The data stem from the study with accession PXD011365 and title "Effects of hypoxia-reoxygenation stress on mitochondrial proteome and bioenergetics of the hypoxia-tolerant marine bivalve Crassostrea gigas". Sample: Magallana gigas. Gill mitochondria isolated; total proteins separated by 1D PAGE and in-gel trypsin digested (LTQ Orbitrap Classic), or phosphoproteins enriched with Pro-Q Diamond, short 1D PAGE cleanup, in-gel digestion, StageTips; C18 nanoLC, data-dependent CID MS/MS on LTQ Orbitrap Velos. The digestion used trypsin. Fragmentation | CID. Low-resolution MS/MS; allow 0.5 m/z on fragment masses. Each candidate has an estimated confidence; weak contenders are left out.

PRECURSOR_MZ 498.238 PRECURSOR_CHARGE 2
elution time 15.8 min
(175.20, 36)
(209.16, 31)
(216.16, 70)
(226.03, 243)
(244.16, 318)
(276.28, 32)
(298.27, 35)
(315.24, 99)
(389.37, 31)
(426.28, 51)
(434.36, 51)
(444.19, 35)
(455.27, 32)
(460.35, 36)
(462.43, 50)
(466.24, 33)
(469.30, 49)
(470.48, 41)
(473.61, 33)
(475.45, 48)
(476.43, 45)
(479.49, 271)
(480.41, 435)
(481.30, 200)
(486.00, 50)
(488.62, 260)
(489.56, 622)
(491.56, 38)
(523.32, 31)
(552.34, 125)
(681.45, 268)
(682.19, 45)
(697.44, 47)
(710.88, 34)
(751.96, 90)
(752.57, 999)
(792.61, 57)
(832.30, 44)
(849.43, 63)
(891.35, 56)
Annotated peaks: 752.57: y6 | 489.56: precursor-H2O(2+) | 244.16: b2 | 681.45: y5 | 226.03: b2-H2O | 552.34: y4 | 315.24: b3 | 216.16: a2 | 849.43: b7 | 426.28: b4-H2O | 832.30: b7-NH3 | 298.27: b3-NH3 | 444.19: b4 | 276.28: y2 | 389.37: y3
Call: NEAEYIEK [almost certain]
Bond coverage: 6 of 7; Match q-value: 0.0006; Precursor neutral mass: 994.461 Da; Order taken from the database: N1-E2